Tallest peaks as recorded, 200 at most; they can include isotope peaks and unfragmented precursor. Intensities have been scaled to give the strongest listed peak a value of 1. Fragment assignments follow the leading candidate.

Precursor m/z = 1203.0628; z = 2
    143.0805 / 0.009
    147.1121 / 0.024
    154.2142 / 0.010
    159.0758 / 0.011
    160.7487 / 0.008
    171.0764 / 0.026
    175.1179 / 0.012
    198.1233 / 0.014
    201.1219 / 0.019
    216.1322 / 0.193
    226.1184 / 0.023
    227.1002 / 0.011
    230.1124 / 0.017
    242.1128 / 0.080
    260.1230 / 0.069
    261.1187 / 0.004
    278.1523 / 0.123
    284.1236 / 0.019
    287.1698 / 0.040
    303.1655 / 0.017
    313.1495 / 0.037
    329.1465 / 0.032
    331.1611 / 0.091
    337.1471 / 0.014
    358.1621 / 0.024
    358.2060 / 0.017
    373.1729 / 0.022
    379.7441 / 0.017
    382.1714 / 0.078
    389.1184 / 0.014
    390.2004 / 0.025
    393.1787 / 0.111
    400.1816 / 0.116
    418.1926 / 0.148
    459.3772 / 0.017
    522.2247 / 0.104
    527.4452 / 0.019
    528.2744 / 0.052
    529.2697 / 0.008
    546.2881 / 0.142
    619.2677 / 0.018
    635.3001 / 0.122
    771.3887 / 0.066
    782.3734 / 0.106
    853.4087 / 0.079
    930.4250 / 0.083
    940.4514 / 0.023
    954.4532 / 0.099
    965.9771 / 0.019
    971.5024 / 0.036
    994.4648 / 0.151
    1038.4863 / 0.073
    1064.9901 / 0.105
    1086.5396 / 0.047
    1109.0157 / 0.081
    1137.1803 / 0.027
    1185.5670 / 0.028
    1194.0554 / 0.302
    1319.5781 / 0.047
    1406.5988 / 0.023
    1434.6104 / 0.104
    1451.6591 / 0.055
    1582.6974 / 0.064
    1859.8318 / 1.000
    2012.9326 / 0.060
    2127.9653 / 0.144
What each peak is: 1859.8318 (y16) | 1194.0554 (p-H2O^2+) | 216.1322 (int(SK)) | 994.4648 (y17^2+) | 418.1926 (b5) | 2127.9653 (b20) | 546.2881 (b6) | 278.1523 (y2) | 635.3001 (y5) | 400.1816 (b5-H2O) | 393.1787 (y3) | 782.3734 (y6) | 1064.9901 (y19-NH3^2+) | 1434.6104 (y12) | 522.2247 (y4) | 954.4532 (y8) | 331.1611 (b4) | 930.4250 (y16^2+) | 1109.0157 (y20^2+) | 242.1128 (b3-H2O) | 853.4087 (y7) | 260.1230 (b3) | 771.3887 (b8) | 2012.9326 (b19) | 1451.6591 (b14) | 528.2744 (b6-H2O) | 1086.5396 (b11) | 1319.5781 (y11) | 287.1698 (int(ASK)) | 313.1495 (b4-H2O) | 971.5024 (b10) | 171.0764 (b2-H2O) | 390.2004 (int(FLE)) | 147.1121 (y1) | 358.1621 (int(LED)) | 226.1184 (int(PQ)) | 201.1219 (int(SI)) | 358.2060 (int(AASK)) | 230.1124 (int(SAA)) | 303.1655 (a4) | 198.1233 (int(PQ-CO)) | 159.0758 (int(SA)) | 143.0805 (int(AA))
Top candidate: TSAASKPQSIDDSYTAFLEDMK
Posterior probability: 0.99
Molecular formula: C103H161N25O39S
Error: +0.3 ppm
Explained intensity: 88%
Backbone bonds with an ion: 16 of 21
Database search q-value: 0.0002

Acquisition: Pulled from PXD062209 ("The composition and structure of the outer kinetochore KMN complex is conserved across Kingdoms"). Organism of origin: Arabidopsis thaliana. Recorded for this sample: material: cell suspension culture; extract: GSrhino affinity purification, on-bead digest. Proteolysis: trypsin. The peptides were measured on Q Exactive.